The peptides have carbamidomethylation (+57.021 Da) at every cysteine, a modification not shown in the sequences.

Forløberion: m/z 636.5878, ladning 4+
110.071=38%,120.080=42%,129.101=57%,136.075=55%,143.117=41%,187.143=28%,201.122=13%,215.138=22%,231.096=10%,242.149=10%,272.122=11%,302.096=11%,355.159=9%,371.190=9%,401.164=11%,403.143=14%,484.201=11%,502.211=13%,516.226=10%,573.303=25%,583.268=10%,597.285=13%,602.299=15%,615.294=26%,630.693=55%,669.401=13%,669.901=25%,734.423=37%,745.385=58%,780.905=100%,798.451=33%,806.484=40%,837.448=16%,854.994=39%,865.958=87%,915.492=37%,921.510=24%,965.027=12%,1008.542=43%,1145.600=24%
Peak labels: 780.905 is y15++ | 865.958 is y17++ | 745.385 is y14++ | 129.101 is y1-H2O+ | 1008.542 is y9+ | 120.080 is imm(F) | 806.484 is y7+ | 110.071 is imm(H) | 915.492 is y18++ | 187.143 is a2+ | 615.294 is b6+ | 573.303 is y10++ | 1145.600 is y10+ | 921.510 is y8+ | 215.138 is b2+ | 837.448 is y16++ | 403.143 is internal-TEGD | 597.285 is b6-H2O+ | 201.122 is internal-SL | 965.027 is y19++ | 302.096 is internal-EGD | 272.122 is internal-GDV | 401.164 is internal-EGDV | 231.096 is internal-TE | 516.226 is b5+ | 242.149 is internal-GIA | 371.190 is internal-GDVV
Shortlist:
- ITEGDVVVGIASSGLHSN[Deamidated]GFSLVRK, probability 98%
PTMs: deamidation on N18; Molecular formula: C111H183N31O37; Mass error: -6.7 ppm; Matched intensity: 69%; Bond coverage: 12 of 24; Protein's organism: Homo sapiens

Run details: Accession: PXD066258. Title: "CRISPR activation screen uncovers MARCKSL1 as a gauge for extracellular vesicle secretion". Species sampled: Homo sapiens. The proteins underwent trypsin digestion. The method of fragmentation was HCD.